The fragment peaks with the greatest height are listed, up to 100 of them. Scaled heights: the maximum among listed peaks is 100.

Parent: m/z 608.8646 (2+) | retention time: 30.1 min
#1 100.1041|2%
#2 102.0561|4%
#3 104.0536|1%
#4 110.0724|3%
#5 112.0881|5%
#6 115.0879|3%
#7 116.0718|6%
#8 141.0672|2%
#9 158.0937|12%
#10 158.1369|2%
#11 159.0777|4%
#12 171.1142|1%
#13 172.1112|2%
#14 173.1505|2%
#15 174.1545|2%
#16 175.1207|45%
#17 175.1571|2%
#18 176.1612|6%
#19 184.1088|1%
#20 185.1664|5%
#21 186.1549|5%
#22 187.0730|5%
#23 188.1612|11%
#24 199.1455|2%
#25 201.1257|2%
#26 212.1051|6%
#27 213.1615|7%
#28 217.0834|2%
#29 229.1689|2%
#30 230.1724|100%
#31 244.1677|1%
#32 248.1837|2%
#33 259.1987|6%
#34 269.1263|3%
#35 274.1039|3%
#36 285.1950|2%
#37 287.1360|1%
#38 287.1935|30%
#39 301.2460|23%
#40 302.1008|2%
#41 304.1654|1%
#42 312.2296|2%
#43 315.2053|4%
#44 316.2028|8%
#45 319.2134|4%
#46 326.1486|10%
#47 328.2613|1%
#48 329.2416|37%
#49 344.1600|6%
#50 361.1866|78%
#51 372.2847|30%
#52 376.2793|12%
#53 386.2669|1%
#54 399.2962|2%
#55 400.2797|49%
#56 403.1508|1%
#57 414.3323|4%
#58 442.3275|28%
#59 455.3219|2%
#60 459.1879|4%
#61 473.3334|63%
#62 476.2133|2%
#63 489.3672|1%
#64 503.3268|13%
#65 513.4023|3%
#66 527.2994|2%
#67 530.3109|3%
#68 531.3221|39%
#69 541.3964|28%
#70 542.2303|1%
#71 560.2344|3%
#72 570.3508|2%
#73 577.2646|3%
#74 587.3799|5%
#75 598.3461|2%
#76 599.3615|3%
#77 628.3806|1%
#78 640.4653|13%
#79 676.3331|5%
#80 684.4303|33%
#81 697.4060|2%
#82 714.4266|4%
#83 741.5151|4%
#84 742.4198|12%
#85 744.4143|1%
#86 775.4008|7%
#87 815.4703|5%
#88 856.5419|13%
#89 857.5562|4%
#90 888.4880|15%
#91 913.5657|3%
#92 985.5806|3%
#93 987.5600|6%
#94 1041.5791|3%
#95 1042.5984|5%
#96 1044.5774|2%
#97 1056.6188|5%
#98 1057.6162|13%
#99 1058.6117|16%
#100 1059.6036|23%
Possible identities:
1. (+229.16)-VIVVTDGER (confidence 99%)
Modified residues: a TMT 6/10/11-plex tag on the N-terminus
Error: +9.9 ppm
Backbone bonds with an ion: 8 of 8
Order not shown by the fragments: none
Fragment annotation: immonium E at 102.0561, immonium R-NH3 at 112.0881, y1-NH3 at 158.0937, y1 at 175.1207, tag ion at 230.1724, int. TDG at 274.1039, y2-NH3 at 287.1360, a1 at 301.2460, int. DGE at 302.1008, y2 at 304.1654, int. IVV at 312.2296, b1 at 329.2416, y3-NH3 at 344.1600, y3 at 361.1866, int. TDGE at 403.1508, a2 at 414.3323, b2 at 442.3275, y4-NH3 at 459.1879, y4 at 476.2133, a3 at 513.4023, b3 at 541.3964, y5-NH3 at 560.2344, y5 at 577.2646, b4 at 640.4653, y6 at 676.3331, b5 at 741.5151, y7 at 775.4008, b6 at 856.5419, y8 at 888.4880, b7 at 913.5657
Further peaks fit a co-eluting peptide: (+229.16)-GLMPNPK(+229.16) (2+, m/z 607.88): y1 at 376.2793, b2 at 400.2797, y2 at 473.3334, b3 at 531.3221, y3 at 587.3799, y4 at 684.4303, b5 at 742.4198, y5 at 815.4703

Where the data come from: TMT-labelled peptides; LC-MS/MS with Top10 HCD, isolation window 2, stepped collision energy 45, 60 min gradient. The sample was digested using trypsin. Spectra were acquired by HCD fragmentation.